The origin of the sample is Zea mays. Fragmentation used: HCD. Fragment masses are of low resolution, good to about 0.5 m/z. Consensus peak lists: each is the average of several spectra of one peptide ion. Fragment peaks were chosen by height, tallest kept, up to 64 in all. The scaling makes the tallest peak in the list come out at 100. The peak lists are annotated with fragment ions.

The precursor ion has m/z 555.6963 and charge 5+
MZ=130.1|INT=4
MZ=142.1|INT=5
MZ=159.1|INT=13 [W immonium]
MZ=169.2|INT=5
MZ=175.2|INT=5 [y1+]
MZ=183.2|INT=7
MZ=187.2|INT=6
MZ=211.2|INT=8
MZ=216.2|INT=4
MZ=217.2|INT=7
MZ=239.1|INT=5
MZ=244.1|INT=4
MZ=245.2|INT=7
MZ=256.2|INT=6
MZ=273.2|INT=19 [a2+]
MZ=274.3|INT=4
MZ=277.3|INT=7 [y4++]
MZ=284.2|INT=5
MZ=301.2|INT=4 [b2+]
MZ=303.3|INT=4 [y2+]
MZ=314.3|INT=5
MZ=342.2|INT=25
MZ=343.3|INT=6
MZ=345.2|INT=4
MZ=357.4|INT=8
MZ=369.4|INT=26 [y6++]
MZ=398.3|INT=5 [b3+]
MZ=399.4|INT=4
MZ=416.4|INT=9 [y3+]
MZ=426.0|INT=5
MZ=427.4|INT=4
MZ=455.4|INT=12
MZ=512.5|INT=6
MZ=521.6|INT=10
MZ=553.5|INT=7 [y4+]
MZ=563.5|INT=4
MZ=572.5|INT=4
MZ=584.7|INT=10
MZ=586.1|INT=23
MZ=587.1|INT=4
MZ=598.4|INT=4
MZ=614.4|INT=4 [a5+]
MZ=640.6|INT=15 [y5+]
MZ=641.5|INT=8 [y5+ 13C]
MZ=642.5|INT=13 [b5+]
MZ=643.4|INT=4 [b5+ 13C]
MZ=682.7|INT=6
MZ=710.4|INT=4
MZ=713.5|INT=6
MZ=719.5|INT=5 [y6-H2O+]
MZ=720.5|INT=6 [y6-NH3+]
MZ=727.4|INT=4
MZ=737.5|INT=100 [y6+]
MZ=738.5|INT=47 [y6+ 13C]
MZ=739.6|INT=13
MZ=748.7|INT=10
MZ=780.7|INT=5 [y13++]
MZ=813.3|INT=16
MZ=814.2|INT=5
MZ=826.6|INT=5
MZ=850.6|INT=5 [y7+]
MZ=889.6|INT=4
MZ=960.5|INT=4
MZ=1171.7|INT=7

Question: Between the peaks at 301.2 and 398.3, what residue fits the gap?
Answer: The observed gap, 97.1, agrees with the residue mass of proline (P), 97.1.

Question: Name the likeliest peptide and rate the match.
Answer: NWPPFLPLIHHDITNEIPSHLQR (0.99)

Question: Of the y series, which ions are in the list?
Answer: y1, y2, y3, y4, y5, y6, y7 and y13.

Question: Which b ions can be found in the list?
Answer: b2, b3 and b5.

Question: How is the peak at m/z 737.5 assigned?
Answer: Ion: y6+. m/z: 737.5. Corresponds to the last 6 residues (PSHLQR), charge 1+.

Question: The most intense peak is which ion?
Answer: That peak, m/z 737.5, is y6+: the last 6 residues (PSHLQR), charge 1+.